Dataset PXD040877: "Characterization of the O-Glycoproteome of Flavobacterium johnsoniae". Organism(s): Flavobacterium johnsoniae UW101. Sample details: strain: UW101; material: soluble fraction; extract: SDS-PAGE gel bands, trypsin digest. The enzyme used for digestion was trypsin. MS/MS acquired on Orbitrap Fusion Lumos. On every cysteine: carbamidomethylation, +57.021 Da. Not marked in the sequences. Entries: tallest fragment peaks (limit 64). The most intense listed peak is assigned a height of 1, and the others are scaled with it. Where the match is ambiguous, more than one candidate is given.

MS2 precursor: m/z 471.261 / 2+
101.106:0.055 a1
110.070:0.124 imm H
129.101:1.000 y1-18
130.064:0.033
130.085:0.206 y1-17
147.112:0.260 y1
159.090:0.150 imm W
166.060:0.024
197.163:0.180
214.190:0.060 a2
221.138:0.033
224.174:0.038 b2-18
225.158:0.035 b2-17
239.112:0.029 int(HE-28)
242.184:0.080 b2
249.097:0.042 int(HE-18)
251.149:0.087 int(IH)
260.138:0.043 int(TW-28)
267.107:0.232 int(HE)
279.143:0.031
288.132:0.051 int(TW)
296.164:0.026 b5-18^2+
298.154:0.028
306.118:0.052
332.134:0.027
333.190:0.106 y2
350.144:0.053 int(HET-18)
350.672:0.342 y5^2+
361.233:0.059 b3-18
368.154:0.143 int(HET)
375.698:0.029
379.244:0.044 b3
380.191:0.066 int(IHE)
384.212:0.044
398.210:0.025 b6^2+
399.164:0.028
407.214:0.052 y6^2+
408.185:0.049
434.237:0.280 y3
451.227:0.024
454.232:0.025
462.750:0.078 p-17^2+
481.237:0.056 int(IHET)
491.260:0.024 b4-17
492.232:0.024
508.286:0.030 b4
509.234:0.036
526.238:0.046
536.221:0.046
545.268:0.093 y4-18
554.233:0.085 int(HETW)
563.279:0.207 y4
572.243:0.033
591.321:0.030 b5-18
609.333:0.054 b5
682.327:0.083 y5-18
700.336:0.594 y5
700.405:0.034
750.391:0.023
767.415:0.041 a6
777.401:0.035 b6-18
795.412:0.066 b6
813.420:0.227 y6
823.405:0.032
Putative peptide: KIHETWK
Confidence: high, 99%
Calculated monoisotopic mass: 940.5131 Da | Matched intensity: 86% | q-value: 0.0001 | From protein: DUF4272 domain-containing protein (Fjoh_4073, A5FCI8) | Taxon: Flavobacterium johnsoniae | Measured neutral mass: 940.507 Da | Order not shown by the fragments: none